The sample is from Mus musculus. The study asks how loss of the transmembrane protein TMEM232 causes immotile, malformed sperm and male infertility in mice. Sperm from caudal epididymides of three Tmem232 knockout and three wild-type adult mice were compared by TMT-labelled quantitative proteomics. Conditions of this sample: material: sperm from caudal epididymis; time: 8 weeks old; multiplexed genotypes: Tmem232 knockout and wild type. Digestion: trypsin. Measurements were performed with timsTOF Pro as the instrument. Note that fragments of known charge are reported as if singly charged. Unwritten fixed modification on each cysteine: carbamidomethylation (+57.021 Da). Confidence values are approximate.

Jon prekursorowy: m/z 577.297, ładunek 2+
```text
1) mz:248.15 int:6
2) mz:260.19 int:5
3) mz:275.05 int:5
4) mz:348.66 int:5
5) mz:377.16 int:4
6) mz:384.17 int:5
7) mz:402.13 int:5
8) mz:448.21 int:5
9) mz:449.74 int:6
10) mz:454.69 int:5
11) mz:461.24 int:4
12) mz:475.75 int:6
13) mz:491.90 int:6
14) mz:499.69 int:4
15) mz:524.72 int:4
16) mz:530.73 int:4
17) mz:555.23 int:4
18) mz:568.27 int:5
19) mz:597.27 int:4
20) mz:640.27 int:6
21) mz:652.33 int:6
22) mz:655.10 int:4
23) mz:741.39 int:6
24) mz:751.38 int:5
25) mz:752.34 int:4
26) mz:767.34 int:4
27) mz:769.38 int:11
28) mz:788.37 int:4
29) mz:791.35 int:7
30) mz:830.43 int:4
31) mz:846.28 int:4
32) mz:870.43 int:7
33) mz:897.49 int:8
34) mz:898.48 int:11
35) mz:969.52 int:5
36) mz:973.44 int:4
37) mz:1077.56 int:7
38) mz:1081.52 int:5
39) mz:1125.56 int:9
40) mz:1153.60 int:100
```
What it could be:
1) GQAKQEVEHK - 75%
Ion assignments:
```text
1) mz:248.15 int:6 (unassigned)
2) mz:260.19 int:5 (unassigned)
3) mz:275.05 int:5 (unassigned)
4) mz:348.66 int:5 (unassigned)
5) mz:377.16 int:4 (unassigned)
6) mz:384.17 int:5 (unassigned)
7) mz:402.13 int:5 (unassigned)
8) mz:448.21 int:5 (unassigned)
9) mz:449.74 int:6 (unassigned)
10) mz:454.69 int:5 (unassigned)
11) mz:461.24 int:4 (unassigned)
12) mz:475.75 int:6 (y8-H2O²⁺)
13) mz:491.90 int:6 (unassigned)
14) mz:499.69 int:4 (unassigned)
15) mz:524.72 int:4 (unassigned)
16) mz:530.73 int:4 (unassigned)
17) mz:555.23 int:4 (unassigned)
18) mz:568.27 int:5 (unassigned)
19) mz:597.27 int:4 (unassigned)
20) mz:640.27 int:6 (unassigned)
21) mz:652.33 int:6 (unassigned)
22) mz:655.10 int:4 (unassigned)
23) mz:741.39 int:6 (b7)
24) mz:751.38 int:5 (y6-H2O)
25) mz:752.34 int:4 (y6-NH3)
26) mz:767.34 int:4 (unassigned)
27) mz:769.38 int:11 (y6)
28) mz:788.37 int:4 (unassigned)
29) mz:791.35 int:7 (unassigned)
30) mz:830.43 int:4 (unassigned)
31) mz:846.28 int:4 (unassigned)
32) mz:870.43 int:7 (b8)
33) mz:897.49 int:8 (y7)
34) mz:898.48 int:11 (unassigned)
35) mz:969.52 int:5 (unassigned)
36) mz:973.44 int:4 (unassigned)
37) mz:1077.56 int:7 (unassigned)
38) mz:1081.52 int:5 (unassigned)
39) mz:1125.56 int:9 (unassigned)
40) mz:1153.60 int:100 (p)
```